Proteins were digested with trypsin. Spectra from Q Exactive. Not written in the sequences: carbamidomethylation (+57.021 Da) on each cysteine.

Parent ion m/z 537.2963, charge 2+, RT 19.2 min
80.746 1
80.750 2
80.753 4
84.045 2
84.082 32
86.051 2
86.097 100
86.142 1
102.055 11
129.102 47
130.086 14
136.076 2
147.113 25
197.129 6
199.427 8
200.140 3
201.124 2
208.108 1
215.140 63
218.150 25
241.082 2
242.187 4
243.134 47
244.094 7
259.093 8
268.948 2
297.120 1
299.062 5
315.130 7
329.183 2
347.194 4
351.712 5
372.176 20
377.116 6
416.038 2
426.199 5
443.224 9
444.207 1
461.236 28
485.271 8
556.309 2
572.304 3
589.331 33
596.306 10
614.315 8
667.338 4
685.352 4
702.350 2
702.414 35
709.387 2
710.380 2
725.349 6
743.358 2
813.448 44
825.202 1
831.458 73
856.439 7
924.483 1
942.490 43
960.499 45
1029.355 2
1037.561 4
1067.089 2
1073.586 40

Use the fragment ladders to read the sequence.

Neutral mass 1072.578 Da (precursor m/z 537.2963, 2+).

y ions in order from the C-terminus, measured from water plus a proton (19.018):
y1 147.113: +128.095 = K
y2 218.150: +71.037 = A
y3 347.194: +129.044 = E
y4 461.236: +114.042 = N
y5 589.331: +128.095 = K
y6 702.414: +113.083 = L/I
y7 831.458: +129.044 = E
y8 960.499: +129.041 = E
Remaining mass between the last y ion and MH+: 113.09 = L/I

Reading the b ions from the N-terminus, with a proton (1.007) as the start:
b2 243.134: +242.127 = possibly E + L/I, or K + N (order not shown)
b3 372.176: +129.042 = E
b(n) 856.439: +484.263 = a gap of unknown composition
Last b -> MH+ - H2O (whole peptide): 199.14 = possibly A + K (order not shown)

So the match is LEELKNEAK, and its mass works out to 1072.576 Da. These steps cannot tell L from I.

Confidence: 0.99
Explained peaks: imm(L/I) at 86.097; y7 at 831.458; a2 at 215.140; b2 at 243.134; y1-H2O at 129.102; y8 at 960.499; y7-H2O at 813.448; y8-H2O at 942.490; precursor at 1073.586; y6 at 702.414; y5 at 589.331; imm(K-NH3) at 84.082; y4 at 461.236; y1 at 147.113; y2 at 218.150; b3 at 372.176; y1-NH3 at 130.086; imm(E) at 102.055; y4-H2O at 443.224; int ELKN at 485.271; int EE at 259.093; b7 at 856.439; int NEA at 315.130; int NE at 244.094; y6++ at 351.712; y3 at 347.194; int LK at 242.187; y2-H2O at 200.140; y5-NH3 at 572.304; y3-H2O at 329.183; imm(E-H2O) at 84.045; int EE-H2O at 241.082; b6-H2O at 709.387; y2-NH3 at 201.124; y4-NH3 at 444.207; int NEA-H2O at 297.120